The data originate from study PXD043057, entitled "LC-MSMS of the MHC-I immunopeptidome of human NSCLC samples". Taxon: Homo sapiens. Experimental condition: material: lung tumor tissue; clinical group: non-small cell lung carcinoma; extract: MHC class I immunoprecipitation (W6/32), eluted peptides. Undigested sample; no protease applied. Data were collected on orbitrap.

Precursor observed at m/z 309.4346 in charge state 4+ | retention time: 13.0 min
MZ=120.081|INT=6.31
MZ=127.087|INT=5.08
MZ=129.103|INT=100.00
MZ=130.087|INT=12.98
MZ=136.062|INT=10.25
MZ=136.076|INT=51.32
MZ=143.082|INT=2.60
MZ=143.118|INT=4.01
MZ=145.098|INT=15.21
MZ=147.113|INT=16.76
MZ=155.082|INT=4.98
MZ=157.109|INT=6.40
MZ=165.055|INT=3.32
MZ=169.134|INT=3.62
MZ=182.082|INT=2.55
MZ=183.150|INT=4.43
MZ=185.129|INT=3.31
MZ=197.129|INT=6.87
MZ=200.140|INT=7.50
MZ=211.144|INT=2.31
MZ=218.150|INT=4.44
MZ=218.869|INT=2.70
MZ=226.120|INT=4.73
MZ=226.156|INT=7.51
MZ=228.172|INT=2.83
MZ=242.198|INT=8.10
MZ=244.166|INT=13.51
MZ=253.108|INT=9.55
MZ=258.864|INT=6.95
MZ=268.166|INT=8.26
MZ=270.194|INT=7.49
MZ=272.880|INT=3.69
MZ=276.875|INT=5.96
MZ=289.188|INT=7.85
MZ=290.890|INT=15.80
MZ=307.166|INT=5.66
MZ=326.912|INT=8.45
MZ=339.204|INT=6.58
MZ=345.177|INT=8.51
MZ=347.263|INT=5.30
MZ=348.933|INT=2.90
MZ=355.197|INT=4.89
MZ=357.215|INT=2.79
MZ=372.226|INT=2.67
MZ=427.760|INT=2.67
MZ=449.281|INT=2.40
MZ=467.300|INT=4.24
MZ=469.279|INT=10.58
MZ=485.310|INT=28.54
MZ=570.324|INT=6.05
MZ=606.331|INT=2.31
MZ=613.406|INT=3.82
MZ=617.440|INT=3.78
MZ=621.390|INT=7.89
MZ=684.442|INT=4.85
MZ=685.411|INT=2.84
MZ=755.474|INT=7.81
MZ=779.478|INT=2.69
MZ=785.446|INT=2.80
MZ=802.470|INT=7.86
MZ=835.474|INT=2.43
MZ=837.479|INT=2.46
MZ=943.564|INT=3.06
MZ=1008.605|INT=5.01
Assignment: RIYHRKAKY - 98%
Formula: C57H91N19O12 | Monoisotopic mass: 1233.7095 Da | Precursor error: -0.1 ppm | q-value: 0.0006 | Protein match: Double-strand-break repair protein rad21 homolog (RAD21, O60216) | Residues: 65-73 | Organism: Homo sapiens | Measured neutral mass: 1233.709 Da
Fragment assignments:
b2-NH3++ 127.087
Y immonium 136.076
y1 182.082
a2 242.198
b2 270.194
b5-NH3++ 355.197
b6++ 427.760
y6-NH3 785.446
y6 802.470
b6-NH3 837.479